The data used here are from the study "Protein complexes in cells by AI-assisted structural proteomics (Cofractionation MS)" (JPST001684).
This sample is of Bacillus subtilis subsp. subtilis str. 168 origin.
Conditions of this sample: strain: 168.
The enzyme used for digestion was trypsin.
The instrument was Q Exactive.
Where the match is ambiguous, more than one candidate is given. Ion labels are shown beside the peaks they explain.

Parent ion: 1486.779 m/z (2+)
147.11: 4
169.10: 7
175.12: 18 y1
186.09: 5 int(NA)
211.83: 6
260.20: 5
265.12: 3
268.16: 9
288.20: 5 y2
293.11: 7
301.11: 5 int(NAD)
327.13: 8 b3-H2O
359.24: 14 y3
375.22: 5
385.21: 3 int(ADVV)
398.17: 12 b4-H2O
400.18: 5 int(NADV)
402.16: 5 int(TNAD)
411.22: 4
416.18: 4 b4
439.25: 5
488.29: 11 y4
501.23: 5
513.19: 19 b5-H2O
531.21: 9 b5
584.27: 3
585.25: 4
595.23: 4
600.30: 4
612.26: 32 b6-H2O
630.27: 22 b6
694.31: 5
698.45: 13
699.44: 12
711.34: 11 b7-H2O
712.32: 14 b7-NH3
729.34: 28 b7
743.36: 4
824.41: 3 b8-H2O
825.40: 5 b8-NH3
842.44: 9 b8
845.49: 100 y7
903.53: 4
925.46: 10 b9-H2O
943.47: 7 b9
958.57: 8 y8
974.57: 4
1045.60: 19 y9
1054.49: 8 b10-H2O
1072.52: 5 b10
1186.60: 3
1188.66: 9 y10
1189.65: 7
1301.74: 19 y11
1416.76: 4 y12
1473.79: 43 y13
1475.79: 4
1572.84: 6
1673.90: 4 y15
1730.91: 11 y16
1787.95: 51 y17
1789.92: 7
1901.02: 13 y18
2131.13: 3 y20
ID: ETNADVVITEIGGTVGDIE[Methyl]SLPFLEAIR
Confidence: 0.90
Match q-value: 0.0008